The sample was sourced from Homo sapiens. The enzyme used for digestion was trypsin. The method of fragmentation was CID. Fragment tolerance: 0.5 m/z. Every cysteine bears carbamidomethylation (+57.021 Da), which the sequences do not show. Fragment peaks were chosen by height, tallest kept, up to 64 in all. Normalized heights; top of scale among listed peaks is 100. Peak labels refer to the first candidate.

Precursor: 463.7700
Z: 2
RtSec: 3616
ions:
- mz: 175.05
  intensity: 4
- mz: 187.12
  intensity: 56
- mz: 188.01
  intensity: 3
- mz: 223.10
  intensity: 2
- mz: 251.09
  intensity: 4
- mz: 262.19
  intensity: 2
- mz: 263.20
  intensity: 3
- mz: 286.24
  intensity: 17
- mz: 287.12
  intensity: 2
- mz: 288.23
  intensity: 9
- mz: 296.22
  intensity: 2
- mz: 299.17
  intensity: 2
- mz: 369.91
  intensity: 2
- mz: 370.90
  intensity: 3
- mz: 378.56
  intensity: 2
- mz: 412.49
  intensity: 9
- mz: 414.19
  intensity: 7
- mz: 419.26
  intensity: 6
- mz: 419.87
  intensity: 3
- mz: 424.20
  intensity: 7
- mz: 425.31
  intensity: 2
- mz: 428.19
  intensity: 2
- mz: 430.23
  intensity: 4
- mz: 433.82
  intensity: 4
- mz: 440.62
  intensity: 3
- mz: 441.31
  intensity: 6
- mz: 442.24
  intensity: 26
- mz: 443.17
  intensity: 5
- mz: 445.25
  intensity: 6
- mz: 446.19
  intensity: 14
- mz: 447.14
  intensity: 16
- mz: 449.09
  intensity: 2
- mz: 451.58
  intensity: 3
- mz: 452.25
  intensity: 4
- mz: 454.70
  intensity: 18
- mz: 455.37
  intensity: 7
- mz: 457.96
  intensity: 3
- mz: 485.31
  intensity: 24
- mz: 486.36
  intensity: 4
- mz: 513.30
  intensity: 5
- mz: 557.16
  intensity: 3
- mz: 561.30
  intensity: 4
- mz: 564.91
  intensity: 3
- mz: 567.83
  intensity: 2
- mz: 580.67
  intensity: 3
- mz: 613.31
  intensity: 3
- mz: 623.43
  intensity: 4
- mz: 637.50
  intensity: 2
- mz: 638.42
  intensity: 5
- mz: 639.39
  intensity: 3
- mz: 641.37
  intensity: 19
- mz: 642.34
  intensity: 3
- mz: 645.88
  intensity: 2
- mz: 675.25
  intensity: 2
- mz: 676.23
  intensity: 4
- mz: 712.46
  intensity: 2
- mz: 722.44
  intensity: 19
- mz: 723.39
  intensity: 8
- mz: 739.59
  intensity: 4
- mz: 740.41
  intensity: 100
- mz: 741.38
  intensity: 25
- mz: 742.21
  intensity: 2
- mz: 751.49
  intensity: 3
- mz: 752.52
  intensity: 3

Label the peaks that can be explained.
b(8): 740.41
y(2) or a(2): 187.12
b(5): 442.24
b(8) 13C: 741.38
y(5): 485.31
b(8)-H2O: 722.44
b(7): 641.37
prec-H2O++: 454.70
a(3) or y(3): 286.24
y(4): 414.19
b(5)-H2O: 424.20
b(5) 13C: 443.17
b(6): 513.30
b(7)-H2O: 623.43
y(5) 13C: 486.36
b(7) 13C: 642.34
y(7): 613.31
b(3)-H2O: 296.22
b(5)-H2O 13C: 425.31

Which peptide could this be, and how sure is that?
1. LTVGAAQVPA, 99%

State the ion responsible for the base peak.
At m/z 740.41: b(8), corresponding to the first 8 residues (LTVGAAQV), charge 1+.

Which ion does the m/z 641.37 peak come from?
m/z 641.37 is identified as b(7), representing the first 7 residues (LTVGAAQ), charge 1+.

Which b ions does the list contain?
b5, b6, b7 and b8.

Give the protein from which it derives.
Monocyte differentiation antigen CD14 (CD14, P08571), residues 94 to 103.